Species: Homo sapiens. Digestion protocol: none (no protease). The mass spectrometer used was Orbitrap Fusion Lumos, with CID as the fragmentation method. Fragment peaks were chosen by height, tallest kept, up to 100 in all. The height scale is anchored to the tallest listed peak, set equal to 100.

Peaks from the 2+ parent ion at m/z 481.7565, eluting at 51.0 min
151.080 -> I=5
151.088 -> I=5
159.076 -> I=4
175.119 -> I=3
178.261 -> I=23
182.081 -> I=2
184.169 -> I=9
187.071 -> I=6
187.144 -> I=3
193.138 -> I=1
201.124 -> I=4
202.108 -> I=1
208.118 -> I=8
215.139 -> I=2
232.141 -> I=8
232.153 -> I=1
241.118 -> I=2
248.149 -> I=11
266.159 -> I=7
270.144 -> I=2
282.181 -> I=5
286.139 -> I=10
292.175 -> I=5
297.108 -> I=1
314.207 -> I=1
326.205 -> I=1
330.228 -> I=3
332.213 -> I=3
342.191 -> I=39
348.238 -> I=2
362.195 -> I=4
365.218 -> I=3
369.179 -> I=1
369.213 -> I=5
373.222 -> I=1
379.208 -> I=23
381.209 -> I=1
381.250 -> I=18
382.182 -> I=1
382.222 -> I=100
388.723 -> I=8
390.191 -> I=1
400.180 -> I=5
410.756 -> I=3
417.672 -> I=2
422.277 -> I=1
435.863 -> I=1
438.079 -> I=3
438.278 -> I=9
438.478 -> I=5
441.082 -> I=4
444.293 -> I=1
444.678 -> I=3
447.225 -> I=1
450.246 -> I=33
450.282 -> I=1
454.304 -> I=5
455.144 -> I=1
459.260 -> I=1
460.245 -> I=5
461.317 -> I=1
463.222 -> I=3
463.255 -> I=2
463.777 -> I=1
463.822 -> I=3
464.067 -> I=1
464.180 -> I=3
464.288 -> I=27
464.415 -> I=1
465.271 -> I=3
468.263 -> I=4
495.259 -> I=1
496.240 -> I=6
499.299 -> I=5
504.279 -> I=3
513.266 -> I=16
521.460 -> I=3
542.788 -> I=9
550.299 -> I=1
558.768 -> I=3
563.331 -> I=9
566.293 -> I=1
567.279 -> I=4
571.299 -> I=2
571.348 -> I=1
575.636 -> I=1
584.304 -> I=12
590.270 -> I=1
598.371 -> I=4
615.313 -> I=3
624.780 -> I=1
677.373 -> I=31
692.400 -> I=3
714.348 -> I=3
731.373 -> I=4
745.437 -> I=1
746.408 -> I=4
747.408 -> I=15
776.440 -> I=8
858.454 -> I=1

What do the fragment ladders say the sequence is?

Since the precursor at m/z 481.7565 has charge 2+, its neutral mass is 961.498 Da.

From the C-terminus, the y series, with water plus one proton (19.018) as its origin:
y1 175.119: +156.101 = R
y2 232.141: +57.022 = G
y3 379.208: +147.067 = F
y4 450.246: +71.038 = A
y5 563.331: +113.085 = L/I
y6 677.373: +114.042 = N
y7 776.440: +99.067 = V
Step from the final y ion to the whole peptide (MH+): 186.07 = a gap that may be W, or A + D, or E + G (this step gives no order)

Beginning at a proton (1.007), read the b ions from the N-terminus:
b? 187.071: +186.064 = a gap that may be W, or A + D, or E + G (this step gives no order)
b? 286.139: +99.068 = V
b? 400.180: +114.041 = N
b? 513.266: +113.086 = L/I
b? 584.304: +71.038 = A
b? 731.373: +147.069 = F
Remaining mass between the last b ion and MH+ - H2O: 213.12 = a gap that may be G + R, or N + V (this step gives no order)

From these steps alone: [186.064 Da]VNLAFGR. Any L could be I.

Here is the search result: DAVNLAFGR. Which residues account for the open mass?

- DA: calculated 186.064, observed 186.064
Total: 961.498 Da calculated, 961.498 Da from the precursor.

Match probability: 0.99
Peak assignments: [(159.076, "a_2"), (175.119, "y_1"), (187.071, "b_2"), (232.141, "y_2"), (286.139, "b_3"), (379.208, "y_3"), (388.723, "y_7^2"), (400.180, "b_4"), (450.246, "y_4"), (495.259, "b_5-18"), (496.240, "b_5-17"), (513.266, "b_5"), (563.331, "y_5"), (566.293, "b_6-18"), (567.279, "b_6-17"), (584.304, "b_6"), (677.373, "y_6"), (714.348, "b_7-17"), (731.373, "b_7"), (776.440, "y_7")]